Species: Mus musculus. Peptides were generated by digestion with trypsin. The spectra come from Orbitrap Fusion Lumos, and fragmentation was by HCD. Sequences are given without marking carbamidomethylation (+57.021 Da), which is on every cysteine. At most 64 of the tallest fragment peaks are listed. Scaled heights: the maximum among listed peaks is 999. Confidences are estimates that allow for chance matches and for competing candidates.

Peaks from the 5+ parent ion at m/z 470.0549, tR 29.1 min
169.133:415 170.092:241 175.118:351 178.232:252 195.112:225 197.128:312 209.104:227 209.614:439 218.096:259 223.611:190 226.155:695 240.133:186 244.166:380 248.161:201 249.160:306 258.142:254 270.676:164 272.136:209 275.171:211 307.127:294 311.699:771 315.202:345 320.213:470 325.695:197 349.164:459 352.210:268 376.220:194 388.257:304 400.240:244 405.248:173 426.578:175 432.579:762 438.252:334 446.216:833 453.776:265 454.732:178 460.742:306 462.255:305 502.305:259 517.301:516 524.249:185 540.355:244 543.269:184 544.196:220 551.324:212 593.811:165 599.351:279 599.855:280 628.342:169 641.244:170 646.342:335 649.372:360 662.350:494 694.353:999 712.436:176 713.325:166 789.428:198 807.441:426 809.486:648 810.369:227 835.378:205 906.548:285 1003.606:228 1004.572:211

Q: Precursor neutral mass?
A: From (m/z − 1.00728) × 5 we get 2345.238 Da.

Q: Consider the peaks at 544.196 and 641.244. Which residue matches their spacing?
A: With a residue mass of 97.053, proline (P) matches the gap of 97.048.

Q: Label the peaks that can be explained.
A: b2 at 209.104 | b5-98^2+ at 223.611 | y5^2+ at 270.676 | b6-98^2+ at 272.136 | y3 at 315.202 | b4-98 at 349.164 | y8^2+ at 405.248 | b5-98 at 446.216 | y9^2+ at 453.776 | y10^2+ at 502.305 | y5 at 540.355 | b6-98 at 543.269 | b5 at 544.196 | y12^2+ at 599.351 | y12^2+ 13C at 599.855 | b6 at 641.244 | y7 at 712.436 | y8 at 809.486 | y9 at 906.548 | y10 at 1003.606

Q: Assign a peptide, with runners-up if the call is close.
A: AHGT(ph)PPPVSPKPPPPPTAPKPAK (95%)